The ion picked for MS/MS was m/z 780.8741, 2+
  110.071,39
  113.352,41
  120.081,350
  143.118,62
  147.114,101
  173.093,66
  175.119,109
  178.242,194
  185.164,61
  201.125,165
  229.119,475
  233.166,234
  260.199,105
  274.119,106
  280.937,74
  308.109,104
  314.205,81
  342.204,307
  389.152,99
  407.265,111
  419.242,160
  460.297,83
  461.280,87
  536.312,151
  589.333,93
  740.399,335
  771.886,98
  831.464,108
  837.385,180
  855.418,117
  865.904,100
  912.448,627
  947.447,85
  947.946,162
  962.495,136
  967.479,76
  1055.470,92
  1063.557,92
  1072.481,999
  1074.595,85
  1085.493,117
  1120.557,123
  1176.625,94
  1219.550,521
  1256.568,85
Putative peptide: LDLFC(+57.02)GDGFEFLK
Posterior probability: 0.99
PTMs: carbamidomethylation on C5
Formula: C73H105N15O21S
Precursor error: +0.4 ppm
Explained intensity: 60%
Bond coverage: 10 of 12
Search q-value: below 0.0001
Residues the ladder does not order: L1-D2, G8-F9
Ion assignments: 120.08 -> imm F | 147.11 -> y_1 | 201.13 -> a_2 | 229.12 -> b_2 | 260.20 -> y_2 | 308.11 -> int(FC(+57.02)) | 314.21 -> a_3 | 342.20 -> b_3 | 407.27 -> y_3 | 536.31 -> y_4 | 740.40 -> y_6 | 855.42 -> y_7 | 912.45 -> y_8 | 1055.47 -> y_9-NH3 | 1072.48 -> y_9 | 1219.55 -> y_10

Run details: This sample is of Caenorhabditis elegans origin. Recorded for this sample: material: whole body; genotype: wild type; treatment: Pseudomonas lurida MYb11; time: 12 h post L4 (young adult); medium: peptone-free medium plates. The protease here was trypsin. Fragment spectra were generated by HCD and measured on Orbitrap Fusion Lumos.